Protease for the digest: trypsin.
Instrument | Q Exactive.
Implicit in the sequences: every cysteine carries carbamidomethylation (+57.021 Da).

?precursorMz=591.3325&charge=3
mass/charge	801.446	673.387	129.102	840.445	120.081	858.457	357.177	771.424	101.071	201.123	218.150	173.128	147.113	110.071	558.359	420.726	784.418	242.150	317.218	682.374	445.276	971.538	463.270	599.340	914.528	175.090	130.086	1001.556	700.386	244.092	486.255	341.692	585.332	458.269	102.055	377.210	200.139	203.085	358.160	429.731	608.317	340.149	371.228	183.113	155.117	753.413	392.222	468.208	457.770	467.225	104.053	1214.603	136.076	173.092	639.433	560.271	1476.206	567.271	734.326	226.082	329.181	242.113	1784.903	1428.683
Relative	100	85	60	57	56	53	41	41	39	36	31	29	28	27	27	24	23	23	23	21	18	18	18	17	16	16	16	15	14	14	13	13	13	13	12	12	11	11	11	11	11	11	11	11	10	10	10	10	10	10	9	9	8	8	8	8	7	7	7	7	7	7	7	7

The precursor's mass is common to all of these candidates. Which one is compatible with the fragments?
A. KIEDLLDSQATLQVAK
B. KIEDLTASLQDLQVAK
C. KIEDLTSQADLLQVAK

B, i.e. KIEDLTASLQDLQVAK.

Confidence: confident
Ion assignments:
| m/z | ion |
|---|---|
| 101.071 | immonium Q |
| 102.055 | immonium E |
| 129.102 | y1-H2O |
| 130.086 | y1-NH3 |
| 147.113 | y1 |
| 173.092 | internal TA |
| 200.139 | y2-H2O |
| 201.123 | y2-NH3 |
| 218.150 | y2 |
| 242.150 | internal LQ |
| 244.092 | internal QD |
| 317.218 | y3 |
| 329.181 | internal SLQ |
| 340.149 | internal IED-H2O |
| 341.692 | b6-H2O++ |
| 357.177 | internal LQD |
| 358.160 | internal IED |
| 371.228 | b3 |
| 377.210 | b7-H2O++ |
| 392.222 | y7-H2O++ |
| 420.726 | b8-H2O++ |
| 429.731 | b8++ |
| 445.276 | y4 |
| 457.770 | y8++ |
| 486.255 | b4 |
| 558.359 | y5 |
| 585.332 | prec-H2O+++ |
| 599.340 | b5 |
| 673.387 | y6 |
| 682.374 | b6-H2O |
| 700.386 | b6 |
| 753.413 | b7-H2O |
| 771.424 | b7 |
| 784.418 | y7-NH3 |
| 801.446 | y7 |
| 840.445 | b8-H2O |
| 858.457 | b8 |
| 914.528 | y8 |
| 971.538 | b9 |
| 1001.556 | y9 |